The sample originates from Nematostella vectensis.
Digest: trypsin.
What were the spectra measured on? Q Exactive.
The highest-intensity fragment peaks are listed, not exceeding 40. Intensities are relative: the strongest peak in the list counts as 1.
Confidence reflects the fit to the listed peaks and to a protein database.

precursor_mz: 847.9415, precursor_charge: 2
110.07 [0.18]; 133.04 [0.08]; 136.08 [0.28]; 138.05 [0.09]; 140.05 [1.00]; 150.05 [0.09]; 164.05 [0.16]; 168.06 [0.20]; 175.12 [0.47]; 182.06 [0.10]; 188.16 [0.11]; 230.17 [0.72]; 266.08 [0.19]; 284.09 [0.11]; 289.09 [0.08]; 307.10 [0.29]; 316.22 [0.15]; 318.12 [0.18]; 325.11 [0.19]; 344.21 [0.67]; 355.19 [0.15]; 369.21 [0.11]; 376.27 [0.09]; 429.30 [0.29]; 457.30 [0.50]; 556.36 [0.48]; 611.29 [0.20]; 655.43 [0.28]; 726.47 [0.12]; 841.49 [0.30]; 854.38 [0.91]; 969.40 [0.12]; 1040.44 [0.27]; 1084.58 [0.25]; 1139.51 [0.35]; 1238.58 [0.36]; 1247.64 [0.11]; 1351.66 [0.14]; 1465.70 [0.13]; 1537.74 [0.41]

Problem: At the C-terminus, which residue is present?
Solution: R (arginine).

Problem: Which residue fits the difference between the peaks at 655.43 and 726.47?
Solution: The gap is 71.04, which matches alanine (A), residue mass 71.04.

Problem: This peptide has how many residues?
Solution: Residues: 13.

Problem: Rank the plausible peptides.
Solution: {"(+229.16)-NIVVADGGEYIC(+57.02)R": "99%"}

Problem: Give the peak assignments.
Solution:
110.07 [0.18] [unassigned]; 133.04 [0.08] [imm. C(cam)]; 136.08 [0.28] [imm. Y]; 138.05 [0.09] [unassigned]; 140.05 [1.00] [unassigned]; 150.05 [0.09] [unassigned]; 164.05 [0.16] [unassigned]; 168.06 [0.20] [unassigned]; 175.12 [0.47] [y(1)]; 182.06 [0.10] [unassigned]; 188.16 [0.11] [unassigned]; 230.17 [0.72] [whole tag]; 266.08 [0.19] [unassigned]; 284.09 [0.11] [unassigned]; 289.09 [0.08] [unassigned]; 307.10 [0.29] [unassigned]; 316.22 [0.15] [a(1)]; 318.12 [0.18] [y(2)-NH3]; 325.11 [0.19] [unassigned]; 344.21 [0.67] [b(1)]; 355.19 [0.15] [unassigned]; 369.21 [0.11] [unassigned]; 376.27 [0.09] [unassigned]; 429.30 [0.29] [a(2)]; 457.30 [0.50] [b(2)]; 556.36 [0.48] [b(3)]; 611.29 [0.20] [y(4)]; 655.43 [0.28] [b(4)]; 726.47 [0.12] [b(5)]; 841.49 [0.30] [b(6)]; 854.38 [0.91] [y(7)]; 969.40 [0.12] [y(8)]; 1040.44 [0.27] [y(9)]; 1084.58 [0.25] [b(9)]; 1139.51 [0.35] [y(10)]; 1238.58 [0.36] [y(11)]; 1247.64 [0.11] [b(10)]; 1351.66 [0.14] [y(12)]; 1465.70 [0.13] [unassigned]; 1537.74 [0.41] [unassigned]

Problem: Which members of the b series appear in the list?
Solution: b1, b2, b3, b4, b5, b6, b9 and b10.

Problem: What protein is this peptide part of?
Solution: Uncharacterized protein (NEMVEDRAFT_v1g241557, A7RYG4), residues 83 to 95.

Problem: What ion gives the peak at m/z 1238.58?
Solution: Peak at m/z 1238.58, assigned y(11): the last 11 residues (VVADGGEYICR), charge 1+.